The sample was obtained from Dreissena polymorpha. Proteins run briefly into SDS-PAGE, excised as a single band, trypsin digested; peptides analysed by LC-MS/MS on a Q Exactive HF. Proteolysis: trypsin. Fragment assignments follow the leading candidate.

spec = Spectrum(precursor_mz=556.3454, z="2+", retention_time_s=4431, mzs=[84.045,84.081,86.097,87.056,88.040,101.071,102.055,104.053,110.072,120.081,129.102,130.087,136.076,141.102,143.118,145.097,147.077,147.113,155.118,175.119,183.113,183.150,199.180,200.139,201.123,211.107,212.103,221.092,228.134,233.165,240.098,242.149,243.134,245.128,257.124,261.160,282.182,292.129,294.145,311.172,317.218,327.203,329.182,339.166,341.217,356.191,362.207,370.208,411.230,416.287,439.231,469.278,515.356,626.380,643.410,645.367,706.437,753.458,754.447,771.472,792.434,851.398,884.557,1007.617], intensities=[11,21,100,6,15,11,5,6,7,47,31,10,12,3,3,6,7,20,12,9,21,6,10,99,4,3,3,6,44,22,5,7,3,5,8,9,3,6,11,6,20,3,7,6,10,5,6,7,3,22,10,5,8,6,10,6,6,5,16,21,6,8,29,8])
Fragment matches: {"y1+ +K": 147.113, "y3+ +GL": 317.218, "y4+ +V": 416.287, "y5+ +V": 515.356, "y6+ +Q": 643.410, "y7+ +Q": 771.472, "y8+ +L": 884.557, "b2+ +NL": 228.134, "b3+ +L": 341.217, "b4+ +Q": 469.278, "y1-H2O+": 129.102, "y1-NH3+": 130.087, "y7-NH3+": 754.447, "b2-NH3+": 211.107, "a1+": 87.056, "a2+": 200.139, "internal LQ": 242.149, "internal QQ": 257.124, "internal QVV": 327.203, "internal QQV": 356.191, "internal LQQ": 370.208, "imm. Q-NH3": 84.045, "imm. K-NH3": 84.081, "imm. L/I": 86.097, "imm. Q": 101.071}
Interpretation: NLLQQVVGLK (prob. 99%)
Mods: none | Molecular formula: C50H90N14O14 | Calculated mass: 1110.6761 Da | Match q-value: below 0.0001 | Taxon: Dreissena polymorpha | Observed mass: 1110.676 Da | Residues the ladder does not order: N1-L2, G8-L9